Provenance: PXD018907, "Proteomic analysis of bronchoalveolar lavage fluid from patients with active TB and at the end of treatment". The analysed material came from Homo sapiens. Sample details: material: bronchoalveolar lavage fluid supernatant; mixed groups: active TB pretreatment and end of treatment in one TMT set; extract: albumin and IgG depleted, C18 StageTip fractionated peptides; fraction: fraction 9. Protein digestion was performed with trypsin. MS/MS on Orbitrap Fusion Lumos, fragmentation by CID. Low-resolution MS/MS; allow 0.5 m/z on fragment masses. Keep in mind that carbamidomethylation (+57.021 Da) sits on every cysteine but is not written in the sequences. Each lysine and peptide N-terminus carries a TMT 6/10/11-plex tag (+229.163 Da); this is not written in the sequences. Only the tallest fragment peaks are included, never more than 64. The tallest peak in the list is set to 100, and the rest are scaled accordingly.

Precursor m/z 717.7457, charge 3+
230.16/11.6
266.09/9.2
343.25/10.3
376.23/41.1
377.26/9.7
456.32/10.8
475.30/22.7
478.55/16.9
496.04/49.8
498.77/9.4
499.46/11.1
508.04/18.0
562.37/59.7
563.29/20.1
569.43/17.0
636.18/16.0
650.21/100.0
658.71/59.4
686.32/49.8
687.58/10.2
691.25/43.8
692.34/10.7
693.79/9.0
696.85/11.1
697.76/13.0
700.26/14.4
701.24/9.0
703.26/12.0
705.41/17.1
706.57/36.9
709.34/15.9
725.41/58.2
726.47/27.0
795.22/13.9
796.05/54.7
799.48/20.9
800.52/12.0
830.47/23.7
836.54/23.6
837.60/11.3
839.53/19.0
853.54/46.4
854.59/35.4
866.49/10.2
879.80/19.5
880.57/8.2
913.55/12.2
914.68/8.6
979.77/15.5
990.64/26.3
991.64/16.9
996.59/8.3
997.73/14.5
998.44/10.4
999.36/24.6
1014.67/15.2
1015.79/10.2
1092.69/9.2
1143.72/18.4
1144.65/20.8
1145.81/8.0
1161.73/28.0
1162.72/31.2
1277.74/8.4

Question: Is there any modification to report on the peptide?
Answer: None to report.

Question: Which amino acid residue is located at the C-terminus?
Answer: It is lysine (K).

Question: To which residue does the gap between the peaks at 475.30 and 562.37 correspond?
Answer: Subtraction gives 87.07, which matches the residue mass of serine (S) (87.03).

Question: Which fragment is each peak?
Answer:
m/z 376.23: y(1)
m/z 475.30: y(2)
m/z 562.37: y(3)
m/z 725.41: y(4)
m/z 853.54: y(5)
m/z 990.64: y(6)
m/z 496.04: y(6)²⁺
m/z 569.43: y(7)²⁺
m/z 343.25: b(1)
m/z 686.32: b(4)
m/z 799.48: b(5)
m/z 913.55: b(6)
m/z 1014.67: b(7)
m/z 508.04: b(7)²⁺
m/z 1161.73: b(8)
m/z 650.21: b(9)²⁺
m/z 996.59: b(7)-H2O
m/z 498.77: b(7)-H2O²⁺
m/z 377.26: y(1) iso1
m/z 563.29: y(3) iso1
m/z 726.47: y(4) iso1
m/z 800.52: b(5) iso1
m/z 914.68: b(6) iso1
m/z 991.64: y(6) iso1
m/z 1015.79: b(7) iso1

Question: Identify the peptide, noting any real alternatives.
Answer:
1. IETIINTFHQYSVK (very high)

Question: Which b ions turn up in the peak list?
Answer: b1, b4, b5, b6, b7, b8 and b9.

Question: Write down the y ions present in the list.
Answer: y1, y2, y3, y4, y5, y6 and y7.

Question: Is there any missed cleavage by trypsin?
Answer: The peptide contains none.

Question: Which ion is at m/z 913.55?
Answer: You are looking at b(6) at m/z 913.55, which corresponds to the first 6 residues (IETIIN), charge 1+.